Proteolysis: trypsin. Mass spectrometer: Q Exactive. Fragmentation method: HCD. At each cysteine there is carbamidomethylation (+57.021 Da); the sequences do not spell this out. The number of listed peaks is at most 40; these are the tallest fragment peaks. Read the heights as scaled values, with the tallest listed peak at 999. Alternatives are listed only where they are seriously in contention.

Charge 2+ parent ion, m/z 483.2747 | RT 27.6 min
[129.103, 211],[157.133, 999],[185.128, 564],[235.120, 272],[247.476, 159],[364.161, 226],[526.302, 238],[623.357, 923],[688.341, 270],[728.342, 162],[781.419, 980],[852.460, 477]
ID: LASAPHELK - 0.99
Modifications: none
Elemental formula: C43H72N12O13
Theoretical neutral mass: 964.5342 Da
Matched intensity: 94%
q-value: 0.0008
Neutral mass: 964.535 Da
Peak labels:
[129.103, 211] <y_1-H2O>,[157.133, 999] <a_2>,[185.128, 564] <b_2>,[235.120, 272] <internal PH>,[247.476, 159] <n/a>,[364.161, 226] <internal PHE>,[526.302, 238] <y_4>,[623.357, 923] <y_5>,[688.341, 270] <b_7-H2O>,[728.342, 162] <n/a>,[781.419, 980] <y_7>,[852.460, 477] <y_8>